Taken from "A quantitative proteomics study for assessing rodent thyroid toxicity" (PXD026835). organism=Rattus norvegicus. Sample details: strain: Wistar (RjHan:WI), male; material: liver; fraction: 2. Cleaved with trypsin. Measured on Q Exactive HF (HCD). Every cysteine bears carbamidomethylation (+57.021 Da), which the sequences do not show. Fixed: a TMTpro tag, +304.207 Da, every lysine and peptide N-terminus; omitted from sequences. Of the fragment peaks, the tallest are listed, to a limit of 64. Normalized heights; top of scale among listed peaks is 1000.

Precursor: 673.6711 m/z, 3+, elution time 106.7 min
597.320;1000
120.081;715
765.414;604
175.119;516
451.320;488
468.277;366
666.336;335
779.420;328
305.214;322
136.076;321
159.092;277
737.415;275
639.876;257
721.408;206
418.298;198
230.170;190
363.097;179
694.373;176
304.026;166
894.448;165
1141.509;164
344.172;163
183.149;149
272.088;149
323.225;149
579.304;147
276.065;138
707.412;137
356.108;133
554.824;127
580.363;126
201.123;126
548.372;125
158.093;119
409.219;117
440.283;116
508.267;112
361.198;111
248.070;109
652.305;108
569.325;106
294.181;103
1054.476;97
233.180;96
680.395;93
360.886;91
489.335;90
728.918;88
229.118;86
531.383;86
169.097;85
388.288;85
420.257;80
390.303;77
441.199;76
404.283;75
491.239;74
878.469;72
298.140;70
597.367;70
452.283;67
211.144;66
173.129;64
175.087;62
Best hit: YEPAISCDLSAFWR - very high
Modifications: only the fixed ones
Formula: C86[13C]7H136N20[15N]2O26S
Cleavages seen: 13 of 13
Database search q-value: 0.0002
Source protein: ATP-binding cassette, subfamily A (ABC1), member 8a (Abca8a, D3ZCF8)
Residues: 170-183
Species: Rattus norvegicus
Stretches of unproven order: none
Annotation:
imm(F) 120.081
imm(Y) 136.076
y1-NH3 158.093
imm(W) 159.092
internal PA 169.097
internal IS-CO 173.129
y1 175.119
internal IS 201.123
internal DL 229.118
internal SC 248.070
internal CD 276.065
internal EPA 298.140
intact tag 305.214
y2-NH3 344.172
y2 361.198
internal SCD 363.097
a1 440.283
b1 468.277
y3-NH3 491.239
y3 508.267
a2 569.325
y4 579.304
b2 597.320
y5 666.336
b3 694.373
a4 737.415
b4 765.414
y6 779.420
y7 894.448
y8 1054.476
y9 1141.509